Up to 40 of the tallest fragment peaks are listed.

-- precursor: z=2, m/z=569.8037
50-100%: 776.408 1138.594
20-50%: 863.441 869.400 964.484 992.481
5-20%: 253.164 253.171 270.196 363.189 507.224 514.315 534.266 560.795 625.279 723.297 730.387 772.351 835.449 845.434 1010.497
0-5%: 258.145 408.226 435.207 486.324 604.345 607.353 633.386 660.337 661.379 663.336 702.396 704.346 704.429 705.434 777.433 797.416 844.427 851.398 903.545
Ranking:
1) IRPFFDSEK (confident, 99%)
Modified residues: none
Elemental formula: C53H79N13O15
Calculated monoisotopic mass: 1137.5819 Da
Share of listed intensity explained: 83%
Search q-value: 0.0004
Organism: Homo sapiens
Peak identities:
* 253.164 = b2-NH3
* 258.145 = y2-H2O
* 270.196 = b2
* 363.189 = y3
* 435.207 = y7^2
* 507.224 = internal PFFD
* 514.315 = b4
* 560.795 = parent-H2O^2
* 625.279 = y5
* 633.386 = a5
* 661.379 = b5
* 723.297 = internal PFFDSE
* 772.351 = y6
* 776.408 = b6
* 835.449 = a7
* 845.434 = b7-H2O
* 851.398 = y7-H2O
* 863.441 = b7
* 869.400 = y7
* 964.484 = a8
* 992.481 = b8
* 1138.594 = parent

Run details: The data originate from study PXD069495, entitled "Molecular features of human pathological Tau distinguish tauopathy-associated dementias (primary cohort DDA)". The sample was sourced from Homo sapiens. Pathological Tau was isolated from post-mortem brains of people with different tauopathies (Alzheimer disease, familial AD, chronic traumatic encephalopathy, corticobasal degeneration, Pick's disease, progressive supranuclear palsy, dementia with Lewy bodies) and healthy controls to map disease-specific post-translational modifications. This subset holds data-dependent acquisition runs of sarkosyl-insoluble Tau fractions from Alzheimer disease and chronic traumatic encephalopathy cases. The enzyme used for digestion was trypsin. Run on timsTOF Pro.